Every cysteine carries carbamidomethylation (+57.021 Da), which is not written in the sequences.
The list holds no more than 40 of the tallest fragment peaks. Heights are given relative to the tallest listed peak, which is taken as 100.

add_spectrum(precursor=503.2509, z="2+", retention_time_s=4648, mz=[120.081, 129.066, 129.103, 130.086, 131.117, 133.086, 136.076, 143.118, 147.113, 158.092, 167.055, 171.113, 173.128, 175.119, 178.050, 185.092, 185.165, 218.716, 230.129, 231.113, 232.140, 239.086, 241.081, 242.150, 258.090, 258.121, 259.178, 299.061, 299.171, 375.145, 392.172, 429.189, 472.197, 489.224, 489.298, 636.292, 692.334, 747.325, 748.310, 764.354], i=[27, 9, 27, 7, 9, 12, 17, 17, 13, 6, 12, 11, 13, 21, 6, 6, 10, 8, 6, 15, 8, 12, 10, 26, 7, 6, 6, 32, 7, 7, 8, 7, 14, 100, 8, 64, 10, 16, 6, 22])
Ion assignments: {"y1 +R": 175.12, "y2 +G": 232.14, "y3 +C": 392.17, "y4 +P": 489.22, "y5 +F": 636.29, "y6 +Q": 764.35, "b2 +AG": 129.07, "b3 +L": 242.15, "y1-NH3": 158.09, "y3-NH3": 375.15, "y4-NH3": 472.20, "y6-NH3": 747.33, "internal GL-CO": 143.12, "internal GL": 171.11, "internal PC": 258.09, "internal GLQ": 299.17, "imm. F": 120.08}
Match: AGLQFPCGR
Probability correct: 99%
PTMs: only the fixed ones; Error: +1.1 ppm; Cleavages seen: 7 of 8; Protein match: Histone H2A.Z (htz1, Q4WE68); Location: 30-38; Observed mass: 1004.487 Da

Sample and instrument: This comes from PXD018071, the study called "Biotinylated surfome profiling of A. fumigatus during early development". Material from Aspergillus fumigatus CEA10 was analysed. Recorded for this sample: strain: CEA10; extract: SDS buffer extract. Enzymatic digestion was performed using trypsin. Spectra from Q Exactive HF.